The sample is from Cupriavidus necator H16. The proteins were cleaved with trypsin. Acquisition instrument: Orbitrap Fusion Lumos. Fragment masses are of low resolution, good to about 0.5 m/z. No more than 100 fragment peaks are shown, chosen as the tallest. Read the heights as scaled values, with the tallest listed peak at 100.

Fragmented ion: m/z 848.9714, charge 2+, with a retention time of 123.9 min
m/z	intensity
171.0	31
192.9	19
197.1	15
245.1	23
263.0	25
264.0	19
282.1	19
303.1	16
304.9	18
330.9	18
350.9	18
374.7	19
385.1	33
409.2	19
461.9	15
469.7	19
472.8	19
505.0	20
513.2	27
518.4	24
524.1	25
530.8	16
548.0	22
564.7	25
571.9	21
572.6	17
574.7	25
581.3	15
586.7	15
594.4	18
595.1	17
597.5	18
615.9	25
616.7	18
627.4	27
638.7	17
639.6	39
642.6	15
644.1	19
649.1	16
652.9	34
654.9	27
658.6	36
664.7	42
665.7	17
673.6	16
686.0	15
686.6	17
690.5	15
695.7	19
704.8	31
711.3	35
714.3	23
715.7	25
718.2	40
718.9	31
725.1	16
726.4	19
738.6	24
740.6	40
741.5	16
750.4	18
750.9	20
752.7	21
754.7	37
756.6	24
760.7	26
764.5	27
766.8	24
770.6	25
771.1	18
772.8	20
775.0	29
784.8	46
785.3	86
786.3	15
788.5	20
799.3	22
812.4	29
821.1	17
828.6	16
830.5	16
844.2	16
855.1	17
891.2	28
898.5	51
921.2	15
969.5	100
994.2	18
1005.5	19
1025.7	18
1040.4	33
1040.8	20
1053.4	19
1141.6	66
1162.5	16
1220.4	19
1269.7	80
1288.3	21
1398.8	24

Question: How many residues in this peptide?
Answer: Number of residues: 18.

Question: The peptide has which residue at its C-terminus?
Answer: That is arginine (R).

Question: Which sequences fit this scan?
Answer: AVQEGATAALAAIVQGAR [0.99]

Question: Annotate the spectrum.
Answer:
* 171.0 = b2
* 282.1 = b3-17
* 303.1 = y3
* 513.2 = y5-17
* 711.3 = b8-17
* 714.3 = y7
* 785.3 = y8
* 786.3 = y8 iso1
* 799.3 = b9
* 898.5 = y9
* 969.5 = y10
* 1040.4 = y11
* 1141.6 = y12
* 1269.7 = y14
* 1398.8 = y15

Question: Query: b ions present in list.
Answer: b2 and b9.